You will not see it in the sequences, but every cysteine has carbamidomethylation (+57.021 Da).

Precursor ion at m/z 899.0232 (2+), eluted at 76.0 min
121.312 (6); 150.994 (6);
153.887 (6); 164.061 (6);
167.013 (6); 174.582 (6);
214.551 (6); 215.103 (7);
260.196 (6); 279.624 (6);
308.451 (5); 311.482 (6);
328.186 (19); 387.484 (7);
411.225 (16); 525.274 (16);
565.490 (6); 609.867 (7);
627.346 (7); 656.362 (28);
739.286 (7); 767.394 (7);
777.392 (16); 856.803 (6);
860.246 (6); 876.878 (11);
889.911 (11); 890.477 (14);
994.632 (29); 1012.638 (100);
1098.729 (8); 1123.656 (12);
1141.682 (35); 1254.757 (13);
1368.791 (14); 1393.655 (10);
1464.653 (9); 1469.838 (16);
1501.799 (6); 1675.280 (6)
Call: [+42.0106]-ATLTNLEPLATGTVILK
Reliability: fairly confident
Molecular formula: C81H141N19O26
Calculated monoisotopic mass: 1796.0295 Da
Error: +1.3 ppm
Protein: Peptidylprolyl isomerase cyp7 (cyp7, O42941)
Taxon: Schizosaccharomyces pombe
Residues the ladder does not order: A1-T2, P8-I15, L16-K17
Labelled peaks: 215.103 b_2; 260.196 y_2; 328.186 b_3; 411.225 b_4-H2O; 525.274 b_5-H2O; 656.362 b_6; 767.394 b_7-H2O; 994.632 y_10-H2O; 1012.638 y_10; 1123.656 y_11-H2O; 1141.682 y_11; 1254.757 y_12; 1368.791 y_13; 1469.838 y_14

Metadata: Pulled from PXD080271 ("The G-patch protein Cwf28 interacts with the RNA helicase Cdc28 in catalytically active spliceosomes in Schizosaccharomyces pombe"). Species of origin: Schizosaccharomyces pombe. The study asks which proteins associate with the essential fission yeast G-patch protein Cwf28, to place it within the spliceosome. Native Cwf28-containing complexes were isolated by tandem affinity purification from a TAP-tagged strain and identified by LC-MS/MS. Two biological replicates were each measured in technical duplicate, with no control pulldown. Proteolytic enzyme: trypsin. Mass spectrometer LTQ Orbitrap Elite, fragmentation HCD.